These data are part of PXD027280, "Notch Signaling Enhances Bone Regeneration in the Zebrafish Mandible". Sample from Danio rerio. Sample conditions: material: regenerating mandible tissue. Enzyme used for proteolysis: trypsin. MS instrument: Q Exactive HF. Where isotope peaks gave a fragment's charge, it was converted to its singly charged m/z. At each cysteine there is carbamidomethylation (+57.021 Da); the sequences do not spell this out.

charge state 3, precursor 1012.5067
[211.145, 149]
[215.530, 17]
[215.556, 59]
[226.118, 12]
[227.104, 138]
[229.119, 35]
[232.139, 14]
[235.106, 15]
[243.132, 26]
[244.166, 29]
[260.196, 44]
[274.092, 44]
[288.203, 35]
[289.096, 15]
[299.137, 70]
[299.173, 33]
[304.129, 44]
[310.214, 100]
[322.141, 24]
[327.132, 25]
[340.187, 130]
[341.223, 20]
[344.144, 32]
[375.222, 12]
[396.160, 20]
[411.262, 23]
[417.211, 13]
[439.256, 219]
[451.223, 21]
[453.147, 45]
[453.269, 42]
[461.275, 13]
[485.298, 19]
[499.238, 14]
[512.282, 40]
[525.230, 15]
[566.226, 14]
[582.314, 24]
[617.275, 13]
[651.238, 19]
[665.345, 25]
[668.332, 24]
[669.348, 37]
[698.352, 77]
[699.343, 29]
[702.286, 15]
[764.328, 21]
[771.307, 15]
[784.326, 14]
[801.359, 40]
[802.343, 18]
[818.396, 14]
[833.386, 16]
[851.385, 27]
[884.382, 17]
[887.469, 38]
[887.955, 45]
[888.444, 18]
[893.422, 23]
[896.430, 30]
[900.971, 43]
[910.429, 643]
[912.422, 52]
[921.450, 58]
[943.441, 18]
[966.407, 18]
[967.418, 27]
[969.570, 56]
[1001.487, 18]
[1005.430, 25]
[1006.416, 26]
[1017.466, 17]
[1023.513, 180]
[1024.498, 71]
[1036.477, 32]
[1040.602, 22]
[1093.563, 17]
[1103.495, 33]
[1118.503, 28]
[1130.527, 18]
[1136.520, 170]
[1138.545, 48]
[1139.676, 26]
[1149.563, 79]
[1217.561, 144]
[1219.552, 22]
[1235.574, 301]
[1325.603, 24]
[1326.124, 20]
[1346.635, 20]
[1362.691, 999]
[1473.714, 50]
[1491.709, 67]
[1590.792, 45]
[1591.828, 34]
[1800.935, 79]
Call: YASICQQN[Deamidated]GIVPIVEPEILPDGEHDLK
Reliability: fairly high
Modifications: deamidation on N8 | Elemental formula: C134H211N33O45S | Mass error: +0.8 ppm | Matched intensity: 68% | Backbone bonds with an ion: 15 of 26 | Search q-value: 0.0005 | Observed mass: 3034.498 Da | Residues the ladder does not order: Y1-A2, I4-Q7, G9-I10, P12-I13, P16-I18, P20-D21, G22-E23, L26-K27
Peak assignments: {"211.145": "PI internal", "227.104": "EP internal", "229.119": "VE internal", "235.106": "b2", "243.132": "EI internal", "260.196": "y2", "289.096": "CQ internal", "304.129": "b3-H2O", "310.214": "IVP internal", "322.141": "b3", "340.187": "PEI internal", "375.222": "y3", "417.211": "b4-H2O", "439.256": "PIVE internal", "453.269": "PEIL internal", "512.282": "y4", "651.238": "PDGEHD internal", "698.352": "y6", "851.385": "b7", "900.971": "y16²⁺", "910.429": "y8", "966.407": "b8", "1023.513": "y9", "1118.503": "b10-H2O", "1136.520": "b10", "1217.561": "b11-H2O", "1235.574": "b11", "1362.691": "y12", "1473.714": "y13-H2O", "1491.709": "y13", "1590.792": "y14", "1800.935": "y16"}